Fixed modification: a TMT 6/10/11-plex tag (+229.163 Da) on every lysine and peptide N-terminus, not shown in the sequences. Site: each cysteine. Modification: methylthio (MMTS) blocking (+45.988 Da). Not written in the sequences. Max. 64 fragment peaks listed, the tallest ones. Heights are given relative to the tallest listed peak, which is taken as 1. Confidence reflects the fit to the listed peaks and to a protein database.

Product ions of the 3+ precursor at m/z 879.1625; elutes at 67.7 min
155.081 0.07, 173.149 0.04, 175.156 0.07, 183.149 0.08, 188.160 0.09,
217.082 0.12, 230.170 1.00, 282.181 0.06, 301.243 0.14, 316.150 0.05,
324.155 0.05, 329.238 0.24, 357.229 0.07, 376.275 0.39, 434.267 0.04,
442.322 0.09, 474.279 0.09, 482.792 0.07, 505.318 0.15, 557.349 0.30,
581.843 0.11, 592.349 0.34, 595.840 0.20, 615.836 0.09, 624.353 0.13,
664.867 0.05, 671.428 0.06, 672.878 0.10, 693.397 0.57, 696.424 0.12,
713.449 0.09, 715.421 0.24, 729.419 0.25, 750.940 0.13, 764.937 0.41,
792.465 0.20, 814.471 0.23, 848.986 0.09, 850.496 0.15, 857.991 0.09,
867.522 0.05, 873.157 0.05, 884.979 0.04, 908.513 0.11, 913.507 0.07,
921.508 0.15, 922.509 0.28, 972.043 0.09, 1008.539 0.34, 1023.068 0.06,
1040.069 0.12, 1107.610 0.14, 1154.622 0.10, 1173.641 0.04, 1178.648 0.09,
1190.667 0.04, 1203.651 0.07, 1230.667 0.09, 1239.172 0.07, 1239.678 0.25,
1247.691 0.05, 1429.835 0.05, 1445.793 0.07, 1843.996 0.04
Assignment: VLDRPGPPEGPLAVSEVTSEK
Match confidence: 99%
Competing matches: none
Modified residues: only the fixed ones | Monoisotopic mass: 2634.4634 Da | Mass error: +0.9 ppm | Explained intensity: 82% | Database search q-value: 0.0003 | From protein: Titin (Q28733) | Protein positions: 3483-3503 | Species: Oryctolagus cuniculus | Precursor neutral mass: 2634.466 Da
Fragment assignments: 155.08 int PG | 217.08 int SE | 230.17 cleaved tag | 282.18 int PLA | 301.24 a1 | 316.15 int VSE | 324.16 int PPE | 329.24 b1 | 357.23 b4 2+ | 376.28 y1 | 434.27 b6 2+ | 442.32 b2 | 474.28 b7-NH3 2+ | 482.79 b7 2+ | 505.32 y2 | 557.35 b3 | 592.35 y3 | 595.84 b9 2+ | 615.84 b10-NH3 2+ | 624.35 b10 2+ | 672.88 b11 2+ | 693.40 y4 | 696.42 b4-NH3 | 713.45 b4 | 729.42 b12 2+ | 764.94 b13 2+ | 792.47 y5 | 814.47 b14 2+ | 848.99 b15-H2O 2+ | 850.50 b6-NH3 | 857.99 b15 2+ | 867.52 b6 | 873.16 parent-H2O 3+ | 884.98 y15 2+ | 921.51 y6 | 922.51 b16 2+ | 972.04 b17 2+ | 1008.54 y7 | 1040.07 y18 2+ | 1107.61 y8 | 1173.64 b9-NH3 | 1178.65 y9 | 1190.67 b9 | 1230.67 b10-NH3 | 1247.69 b10 | 1445.79 y12 | 1844.00 b16

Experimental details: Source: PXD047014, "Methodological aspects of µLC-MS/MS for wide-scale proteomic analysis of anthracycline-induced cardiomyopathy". The origin of the sample is Oryctolagus cuniculus. Sample conditions: strain: New Zealand White; material: left ventricular myocardium; tmt channels: daunorubicin-treated and saline control, 3 animals each. Protein digestion was performed with trypsin. Fragmentation by HCD; spectra measured on Q Exactive.